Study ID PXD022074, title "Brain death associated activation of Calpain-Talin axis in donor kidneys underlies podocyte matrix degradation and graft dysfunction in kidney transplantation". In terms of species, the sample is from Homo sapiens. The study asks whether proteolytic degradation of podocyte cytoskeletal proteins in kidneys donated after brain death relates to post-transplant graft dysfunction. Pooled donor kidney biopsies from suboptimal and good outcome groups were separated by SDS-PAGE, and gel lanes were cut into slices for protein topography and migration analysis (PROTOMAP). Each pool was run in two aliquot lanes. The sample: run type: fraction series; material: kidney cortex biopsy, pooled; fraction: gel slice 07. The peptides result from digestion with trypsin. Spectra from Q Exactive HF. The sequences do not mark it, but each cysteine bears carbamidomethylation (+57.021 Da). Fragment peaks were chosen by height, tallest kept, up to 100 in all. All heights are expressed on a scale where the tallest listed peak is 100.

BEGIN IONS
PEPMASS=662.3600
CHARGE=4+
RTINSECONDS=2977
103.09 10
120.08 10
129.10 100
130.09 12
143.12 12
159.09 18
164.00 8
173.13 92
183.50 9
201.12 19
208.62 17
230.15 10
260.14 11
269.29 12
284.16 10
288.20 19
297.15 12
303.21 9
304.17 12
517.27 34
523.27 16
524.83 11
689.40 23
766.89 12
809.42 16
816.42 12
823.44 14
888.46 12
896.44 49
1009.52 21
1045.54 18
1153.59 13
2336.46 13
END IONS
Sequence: SLEETSKLIIEETKPCVPVSMKK 90%
Calculated monoisotopic mass: 2645.4020 Da | Explained intensity: 49% | Backbone bonds with an ion: 6 of 22 | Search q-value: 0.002 | Protein match: Ankyrin-3 (ANK3, Q12955) | Residues: 4306-4328
Interpreted peaks:
- y6, 689.40
- y9, 1045.54
- y9^2, 523.27
- y13^2, 766.89
- y14^2, 823.44
- b2, 201.12
- b8, 888.46
- y1-H2O, 129.10
- y1-NH3, 130.09
- a2, 173.13
- internal-PVS, 284.16